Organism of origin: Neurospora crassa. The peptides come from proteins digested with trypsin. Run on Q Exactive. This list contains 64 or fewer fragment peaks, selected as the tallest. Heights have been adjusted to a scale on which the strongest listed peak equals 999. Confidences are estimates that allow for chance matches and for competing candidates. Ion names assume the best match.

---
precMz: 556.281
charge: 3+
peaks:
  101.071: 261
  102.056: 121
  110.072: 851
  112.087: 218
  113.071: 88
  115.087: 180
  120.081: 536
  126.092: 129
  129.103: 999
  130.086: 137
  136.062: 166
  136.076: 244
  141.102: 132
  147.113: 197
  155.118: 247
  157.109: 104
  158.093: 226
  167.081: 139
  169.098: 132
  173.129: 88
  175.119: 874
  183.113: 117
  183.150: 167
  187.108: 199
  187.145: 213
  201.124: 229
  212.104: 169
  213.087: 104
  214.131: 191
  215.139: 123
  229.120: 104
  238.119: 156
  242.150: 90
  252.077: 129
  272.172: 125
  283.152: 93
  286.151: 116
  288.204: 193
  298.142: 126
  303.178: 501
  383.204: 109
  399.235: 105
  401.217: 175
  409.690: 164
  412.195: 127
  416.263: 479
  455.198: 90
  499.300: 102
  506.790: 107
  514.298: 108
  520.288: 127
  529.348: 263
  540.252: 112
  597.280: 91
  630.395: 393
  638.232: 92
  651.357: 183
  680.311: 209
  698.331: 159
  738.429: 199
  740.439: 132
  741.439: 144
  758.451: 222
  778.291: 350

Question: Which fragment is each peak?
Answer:
| m/z | ion |
|---|---|
| 175.119 | y1 |
| 303.178 | y3 |
| 416.263 | y4 |
| 529.348 | y5 |
| 630.395 | y6 |
| 758.451 | y7 |
| 214.131 | b2 |
| 638.232 | b5 |
| 455.198 | b8++ |
| 157.109 | y1-H2O |
| 158.093 | y1-NH3 |
| 286.151 | y3-NH3 |
| 399.235 | y4-NH3 |
| 740.439 | y7-H2O |
| 506.790 | y10-NH3++ |
| 283.152 | b3-H3PO4 |
| 412.195 | b4-H3PO4 |
| 540.252 | b5-H3PO4 |
| 597.280 | b6-H3PO4 |
| 698.331 | b7-H3PO4 |
| 778.291 | b7-H2O |
| 242.150 | internal LGA |
| 101.071 | imm Q |
| 102.056 | imm E |
| 112.087 | imm R-NH3 |

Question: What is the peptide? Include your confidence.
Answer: RGS(+79.97)EQGTLQTLLGAR [secure, 99%]

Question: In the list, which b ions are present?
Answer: b2, b5 and b8.